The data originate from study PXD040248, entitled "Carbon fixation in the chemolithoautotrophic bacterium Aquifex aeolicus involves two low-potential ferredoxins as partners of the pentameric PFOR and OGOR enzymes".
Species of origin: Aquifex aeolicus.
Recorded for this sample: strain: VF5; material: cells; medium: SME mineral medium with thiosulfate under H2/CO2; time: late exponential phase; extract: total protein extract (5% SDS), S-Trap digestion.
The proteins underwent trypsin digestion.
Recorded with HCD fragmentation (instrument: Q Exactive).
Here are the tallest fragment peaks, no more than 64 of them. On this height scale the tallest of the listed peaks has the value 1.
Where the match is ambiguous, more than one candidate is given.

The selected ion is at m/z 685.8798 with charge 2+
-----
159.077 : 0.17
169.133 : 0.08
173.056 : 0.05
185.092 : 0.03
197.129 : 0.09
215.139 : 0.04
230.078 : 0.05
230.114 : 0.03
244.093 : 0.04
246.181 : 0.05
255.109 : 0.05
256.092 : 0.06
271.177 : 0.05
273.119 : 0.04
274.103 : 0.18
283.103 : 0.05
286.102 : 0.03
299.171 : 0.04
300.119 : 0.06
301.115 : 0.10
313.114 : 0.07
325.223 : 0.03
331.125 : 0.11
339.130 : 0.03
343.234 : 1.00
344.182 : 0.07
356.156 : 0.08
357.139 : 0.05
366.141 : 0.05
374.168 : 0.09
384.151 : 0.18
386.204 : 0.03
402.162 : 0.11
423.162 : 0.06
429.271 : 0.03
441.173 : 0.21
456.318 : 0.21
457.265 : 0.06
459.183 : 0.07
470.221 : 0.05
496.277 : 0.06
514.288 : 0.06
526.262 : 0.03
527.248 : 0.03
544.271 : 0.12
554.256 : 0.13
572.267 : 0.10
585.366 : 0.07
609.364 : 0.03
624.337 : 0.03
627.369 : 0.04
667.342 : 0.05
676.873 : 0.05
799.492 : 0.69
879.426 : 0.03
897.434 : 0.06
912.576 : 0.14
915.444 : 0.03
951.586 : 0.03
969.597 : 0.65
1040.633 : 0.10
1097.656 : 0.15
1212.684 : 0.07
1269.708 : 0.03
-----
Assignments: 246.181 = y(2), 343.234 = y(3), 456.318 = y(4), 585.366 = y(5), 799.492 = y(7), 912.576 = y(8), 969.597 = y(9), 1040.633 = y(10), 1097.656 = y(11), 1212.684 = y(12), 1269.708 = y(13), 159.077 = b(2), 274.103 = b(3), 331.125 = b(4), 402.162 = b(5), 459.183 = b(6), 572.267 = b(7), 915.444 = b(10), 325.223 = y(3)-H2O, 951.586 = y(9)-H2O, 256.092 = b(3)-H2O, 313.114 = b(4)-H2O, 384.151 = b(5)-H2O, 441.173 = b(6)-H2O, 554.256 = b(7)-H2O, 667.342 = b(8)-H2O, 897.434 = b(10)-H2O, 374.168 = a(5), 544.271 = a(7), 676.873 = p-H2O 2+, 169.133 = int PV-CO, 173.056 = int GD, 197.129 = int PV, 215.139 = int LT, 230.078 = int GDG, 244.093 = int DGA, 299.171 = int GAGI, 301.115 = int GDGA, 344.182 = int LTE, 457.265 = int ILTE
Peptide: TGDGAGILTEIPVK (prob. 0.99)
Modified residues: none | Chemical formula: C60H103N15O21 | Precursor mass error: -0.2 ppm | Backbone bonds with an ion: 11 of 13 | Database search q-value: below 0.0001 | From protein: Glutamate synthase [NADPH] large chain (gltB, O67512) | Residues: 47-60 | Organism: Aquifex aeolicus | Measured neutral mass: 1369.745 Da